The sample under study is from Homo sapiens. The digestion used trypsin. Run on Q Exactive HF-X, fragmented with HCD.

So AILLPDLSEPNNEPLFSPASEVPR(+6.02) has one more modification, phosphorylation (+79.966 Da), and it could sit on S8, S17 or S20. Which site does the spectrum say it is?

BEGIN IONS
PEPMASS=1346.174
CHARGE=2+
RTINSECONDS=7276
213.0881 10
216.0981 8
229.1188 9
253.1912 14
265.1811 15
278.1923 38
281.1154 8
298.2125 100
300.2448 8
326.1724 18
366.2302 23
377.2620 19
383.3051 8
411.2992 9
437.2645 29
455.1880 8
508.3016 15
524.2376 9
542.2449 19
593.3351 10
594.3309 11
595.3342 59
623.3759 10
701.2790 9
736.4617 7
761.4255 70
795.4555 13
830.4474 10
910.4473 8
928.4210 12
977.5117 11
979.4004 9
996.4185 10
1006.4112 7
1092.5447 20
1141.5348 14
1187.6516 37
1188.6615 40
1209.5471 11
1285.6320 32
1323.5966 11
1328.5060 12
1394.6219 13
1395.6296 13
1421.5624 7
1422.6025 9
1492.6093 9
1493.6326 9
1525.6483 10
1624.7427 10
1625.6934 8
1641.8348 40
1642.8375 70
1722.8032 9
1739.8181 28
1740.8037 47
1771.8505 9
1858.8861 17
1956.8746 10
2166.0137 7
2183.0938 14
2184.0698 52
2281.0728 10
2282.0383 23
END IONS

site: S17 | peptide: AILLPDLSEPNNEPLFS(+79.97)PASEVPR(+6.02). Placement on S17 fits y5 at 593.3351 and y7 at 761.4255; placement on S20 does not. The fragment evidence, y8 at 928.4210, y11 at 1285.6320 and y15 at 1739.8181, agrees with S17 but not with S8.

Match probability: 99%
What each peak is:
mz,ion
298.2125,b3
761.4255,y7
1642.8375,y15-H3PO4 iso1
1641.8348,y15-H3PO4
1188.6615,y11-H3PO4 iso1
278.1923,y2
1187.6516,y11-H3PO4
1285.6320,y11
1739.8181,y15
377.2620,y3
542.2449,internal PDLSE
326.1724,internal LPD
2183.0938,y20-H3PO4
928.4210,y8
977.5117,y9-H3PO4
830.4474,y8-H3PO4
2281.0728,y20
593.3351,y5
1624.7427,y14-H2O
623.3759,b6
411.2992,b4
1722.8032,y15-NH3
455.1880,internal EPNN
383.3051,a4
2166.0137,y19-H2O
736.4617,b7